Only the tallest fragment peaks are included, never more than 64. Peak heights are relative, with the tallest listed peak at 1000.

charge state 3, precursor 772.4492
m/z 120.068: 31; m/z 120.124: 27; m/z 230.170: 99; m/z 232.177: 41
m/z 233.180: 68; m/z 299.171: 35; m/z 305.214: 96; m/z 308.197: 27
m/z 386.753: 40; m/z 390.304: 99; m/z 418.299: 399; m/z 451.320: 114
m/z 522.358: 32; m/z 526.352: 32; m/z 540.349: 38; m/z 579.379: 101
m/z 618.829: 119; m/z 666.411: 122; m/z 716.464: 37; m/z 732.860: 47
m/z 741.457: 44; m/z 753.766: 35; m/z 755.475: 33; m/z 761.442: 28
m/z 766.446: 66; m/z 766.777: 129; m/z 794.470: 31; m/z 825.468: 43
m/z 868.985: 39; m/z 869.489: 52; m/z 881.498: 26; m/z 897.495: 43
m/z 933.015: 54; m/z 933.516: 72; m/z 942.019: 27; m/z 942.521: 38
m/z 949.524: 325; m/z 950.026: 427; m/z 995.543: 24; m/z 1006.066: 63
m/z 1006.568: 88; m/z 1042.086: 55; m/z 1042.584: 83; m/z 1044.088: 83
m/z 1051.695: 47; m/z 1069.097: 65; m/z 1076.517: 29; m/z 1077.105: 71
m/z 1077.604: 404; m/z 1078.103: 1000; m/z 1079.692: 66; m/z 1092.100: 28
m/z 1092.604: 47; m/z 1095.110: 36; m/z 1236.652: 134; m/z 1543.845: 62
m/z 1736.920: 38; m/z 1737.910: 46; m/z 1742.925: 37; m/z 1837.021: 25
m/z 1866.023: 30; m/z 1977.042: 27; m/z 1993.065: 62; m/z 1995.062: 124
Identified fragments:
451.320,y1+ +K[TMTpro]
522.358,y2+ +A
579.379,y3+ +G
666.411,y4+ +S
794.470,y5+ +Q
881.498,y6+ +S
995.543,y8+ +GG
1236.652,y11+ +PGS
618.829,y11++
1543.845,y14+ +PPL
949.524,y17++ +PSR[Methyl]
418.299,b1+ +[TMTpro]-L
386.753,b4++ +PSR[Methyl]
1079.692,b7+ +PPL
540.349,b7++
761.442,b13++
825.468,b14++ +Q
868.985,b15++ +S
897.495,b16++ +G
933.015,b17++ +A
755.475,b4-NH3+
390.304,a1+
1051.695,a7+
766.446,prec-H2O+++
766.777,prec-NH3+++
308.197,PPL internal
305.214,intact tag
869.489,b15++ 13C
933.516,b17++ 13C
950.026,y17++ 13C
Plausible peptides:
1) [TMTpro]-LPSR[Methyl]PPLPGSGGSQSGAK[TMTpro] (confidence 85%)
Modifications: a TMTpro tag on the N-terminus, methylation on R4 and a TMTpro tag on K18 | Mass error: +0.1 ppm | Matched intensity: 49% | Organism: Mus musculus | Neutral mass: 2314.326 Da

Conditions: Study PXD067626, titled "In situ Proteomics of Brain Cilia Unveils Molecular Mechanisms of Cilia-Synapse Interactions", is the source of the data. Sampled organism(s): Mus musculus. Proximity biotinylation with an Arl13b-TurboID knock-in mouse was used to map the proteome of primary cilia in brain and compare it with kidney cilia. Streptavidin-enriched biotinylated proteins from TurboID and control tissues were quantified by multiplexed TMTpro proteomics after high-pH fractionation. Experimental condition: extract: streptavidin-enriched biotinylated proteins; fraction: fraction 11. Cleaved with trypsin. Acquired with HCD fragmentation.